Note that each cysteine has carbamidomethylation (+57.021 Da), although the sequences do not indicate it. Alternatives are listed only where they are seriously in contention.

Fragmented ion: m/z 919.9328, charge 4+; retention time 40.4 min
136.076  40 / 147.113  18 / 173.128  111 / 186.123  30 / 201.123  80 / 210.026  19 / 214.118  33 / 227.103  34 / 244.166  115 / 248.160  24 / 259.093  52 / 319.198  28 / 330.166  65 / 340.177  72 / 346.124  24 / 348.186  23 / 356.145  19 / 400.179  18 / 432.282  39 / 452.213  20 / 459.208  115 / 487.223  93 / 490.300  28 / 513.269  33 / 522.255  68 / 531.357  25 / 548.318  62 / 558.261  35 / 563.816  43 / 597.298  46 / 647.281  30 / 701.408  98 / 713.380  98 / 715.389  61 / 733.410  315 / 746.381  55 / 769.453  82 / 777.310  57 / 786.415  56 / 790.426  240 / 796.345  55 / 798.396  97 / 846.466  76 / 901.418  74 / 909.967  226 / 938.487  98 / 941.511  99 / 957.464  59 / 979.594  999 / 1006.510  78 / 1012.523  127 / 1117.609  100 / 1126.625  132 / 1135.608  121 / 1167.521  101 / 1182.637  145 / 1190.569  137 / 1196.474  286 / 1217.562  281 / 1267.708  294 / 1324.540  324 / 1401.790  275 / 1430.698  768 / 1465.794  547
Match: SLEEVGAGDQGHM[+15.9949]FGYATDETPELM[+15.9949]PLTHVLATK (very likely)
Modifications: oxidation on M13 and oxidation on M25
Chemical formula: C159H246N40O56S2
Monoisotopic mass: 3675.7073 Da
Precursor error: -1.4 ppm
Explained intensity: 37%
Cleavages seen: 11 of 33
Protein: S-adenosylmethionine synthase (PPAR00522_LOCUS7771, A0A7S0YBR9)
Observed mass: 3675.702 Da
Residues the ladder does not order: S1-L2, V5-T21, P22-L24, P26-L27, T28-V30
Ion assignments: 147.11 (y1), 248.16 (y2), 319.20 (y3), 432.28 (y4), 769.45 (y7), 979.59 (y9), 490.30 (y9(2+)), 1126.63 (y10), 563.82 (y10(2+)), 1465.79 (y13), 733.41 (y13(2+)), 201.12 (b2), 330.17 (b3), 459.21 (b4), 701.41 (y13-CH4SO(2+)), 173.13 (a2), 346.12 (internal TDE), 487.22 (internal PELM[+15.9949]), 548.32 (internal PLTHV), 136.08 (immonium Y)

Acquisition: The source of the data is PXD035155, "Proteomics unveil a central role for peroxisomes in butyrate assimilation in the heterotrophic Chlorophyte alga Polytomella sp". This one is from Polytomella sp. SAG 198.80. Sample conditions: strain: SAG 198.80; material: cells; medium: HBP medium with butyrate (1 gC/L); time: exponential growth phase. The sample was digested using trypsin. The mass spectrometer was Q Exactive HF.